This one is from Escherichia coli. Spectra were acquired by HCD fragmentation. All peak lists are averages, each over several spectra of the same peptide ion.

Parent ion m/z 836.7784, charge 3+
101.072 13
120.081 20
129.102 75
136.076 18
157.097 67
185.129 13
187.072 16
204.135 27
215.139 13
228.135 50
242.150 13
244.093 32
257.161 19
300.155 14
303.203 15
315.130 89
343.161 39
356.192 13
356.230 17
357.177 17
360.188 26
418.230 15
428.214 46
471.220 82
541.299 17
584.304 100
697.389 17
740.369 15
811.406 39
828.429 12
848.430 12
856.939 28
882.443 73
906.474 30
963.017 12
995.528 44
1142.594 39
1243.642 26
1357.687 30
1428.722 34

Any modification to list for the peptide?
Yes, the peptide carries carbamylation on the N-terminus.

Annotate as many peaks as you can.
204.135: y2 +GK | 303.203: y3 +V | 418.230: y4 +D | 740.369: y7 +QGH | 811.406: y8 +A | 882.443: y9 +A | 995.528: y10 +I | 1142.594: y11 +F | 1243.642: y12 +T | 1357.687: y13 +N | 1428.722: y14 +A | 828.429: y17 2+ +GGI | 856.939: y18 2+ +G | 906.474: y19 2+ +V | 963.017: y20 2+ +I | 157.097: b1 +[+43.0058]-I | 228.135: b2 +A | 343.161: b3 +D | 471.220: b4 +Q | 584.304: b5 +L | 697.389: b6 +I | 848.430: y18-NH3 2+ | 129.102: a1 | 185.129: internal-IA | 187.072: internal-AD | 242.150: internal-QL | 244.093: internal-DQ | 315.130: internal-ADQ | 356.192: internal-GIAN | 357.177: internal-DQL | 428.214: internal-ADQL | 101.072: Q immonium | 120.081: F immonium

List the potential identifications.
[+43.0058]-IADQLIVGGGIANTFIAAQGHDVGK (firm)

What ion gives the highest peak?
m/z 584.304 is assigned as b5, that is, the first 5 residues (IADQL), charge 1+.

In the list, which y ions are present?
y2, y3, y4, y7, y8, y9, y10, y11, y12, y13, y14, y17, y18, y19 and y20.